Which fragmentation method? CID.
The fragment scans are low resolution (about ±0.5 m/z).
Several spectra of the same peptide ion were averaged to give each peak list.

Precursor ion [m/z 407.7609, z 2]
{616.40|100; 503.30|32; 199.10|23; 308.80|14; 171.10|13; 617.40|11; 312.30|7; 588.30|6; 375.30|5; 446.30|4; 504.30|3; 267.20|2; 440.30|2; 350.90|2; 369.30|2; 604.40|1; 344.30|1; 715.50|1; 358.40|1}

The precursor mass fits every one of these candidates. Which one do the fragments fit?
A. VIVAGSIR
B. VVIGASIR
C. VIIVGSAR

The answer is B. b and y ions that find a matching peak: 6 for A, 11 for B and 2 for C.

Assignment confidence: very strong
Peak labels: [(375.30, "y3 +SIR"), (446.30, "y4 +A"), (503.30, "y5 +G"), (616.40, "y6 +I"), (308.80, "y6++"), (199.10, "b2 +VV"), (312.30, "b3 +I"), (369.30, "b4 +G"), (440.30, "b5 +A"), (171.10, "a2"), (504.30, "y5 isotope"), (617.40, "y6 isotope")]